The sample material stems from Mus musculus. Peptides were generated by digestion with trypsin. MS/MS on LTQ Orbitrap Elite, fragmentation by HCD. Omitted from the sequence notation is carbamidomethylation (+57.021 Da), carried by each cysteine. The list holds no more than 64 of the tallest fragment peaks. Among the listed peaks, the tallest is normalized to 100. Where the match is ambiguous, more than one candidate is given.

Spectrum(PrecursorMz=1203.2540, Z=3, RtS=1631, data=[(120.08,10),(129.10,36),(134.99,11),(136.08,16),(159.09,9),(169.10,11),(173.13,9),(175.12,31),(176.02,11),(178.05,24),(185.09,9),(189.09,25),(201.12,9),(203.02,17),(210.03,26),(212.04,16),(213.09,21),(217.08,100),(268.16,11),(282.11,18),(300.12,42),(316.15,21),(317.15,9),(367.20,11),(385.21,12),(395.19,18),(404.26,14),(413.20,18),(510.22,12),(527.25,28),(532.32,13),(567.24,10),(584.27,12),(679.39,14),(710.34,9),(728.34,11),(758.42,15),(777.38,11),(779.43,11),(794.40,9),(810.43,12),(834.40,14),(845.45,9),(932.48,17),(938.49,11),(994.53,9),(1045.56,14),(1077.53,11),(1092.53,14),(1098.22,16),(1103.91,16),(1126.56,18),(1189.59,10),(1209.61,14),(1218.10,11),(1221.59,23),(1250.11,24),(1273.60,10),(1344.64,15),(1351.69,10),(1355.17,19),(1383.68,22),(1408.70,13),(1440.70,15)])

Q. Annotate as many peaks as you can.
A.
| m/z | ion |
|---|---|
| 175.12 | y(1) +R |
| 404.26 | y(3) +TK |
| 532.32 | y(4) +Q |
| 679.39 | y(5) +F |
| 810.43 | y(6) +M |
| 938.49 | y(7) +Q |
| 1126.56 | y(9) +ST |
| 1273.60 | y(10) +M(+15.99) |
| 1344.64 | y(11) +A |
| 1221.59 | y(22) 2+ |
| 1250.11 | y(23) 2+ +G |
| 1355.17 | y(25) 2+ +PL |
| 1383.68 | y(26) 2+ +G |
| 1440.70 | y(27) 2+ +N |
| 217.08 | b(2) +SE |
| 316.15 | b(3) +V |
| 413.20 | b(4) +P |
| 728.34 | b(7) +DSL |
| 1209.61 | y(10)-CH4SO |
| 1408.70 | y(12)-CH4SO |
| 1189.59 | y(22)-CH4SO 2+ |
| 1218.10 | y(23)-CH4SO 2+ |
| 1351.69 | y(26)-CH4SO 2+ |
| 395.19 | b(4)-H2O |
| 510.22 | b(5)-H2O |
| 710.34 | b(7)-H2O |
| 1092.53 | b(11)-NH3 |
| 189.09 | a(2) |
| 173.13 | SL-CO internal |
| 185.09 | PS internal |
| 201.12 | SL internal |
| 213.09 | PD internal |
| 268.16 | GPL internal |
| 282.11 | PDS-H2O internal |
| 300.12 | PDS internal |
| 317.15 | STQ internal |
| 527.25 | PDSLN internal |
| 584.27 | PDSLNG internal |
| 120.08 | imm F |

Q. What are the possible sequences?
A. SEVPDSLNGPLGPSEASIASNLQAM(+15.99)STQMFQTKR [near certain]

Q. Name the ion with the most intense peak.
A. The peak at m/z 217.08 comes from b(2), that is, the first 2 residues (SE), charge 1+.

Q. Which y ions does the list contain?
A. y1, y3, y4, y5, y6, y7, y9, y10, y11, y22, y23, y25, y26 and y27.

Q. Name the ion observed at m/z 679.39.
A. The identity of the m/z 679.39 peak is y(5): the last 5 residues (FQTKR), charge 1+.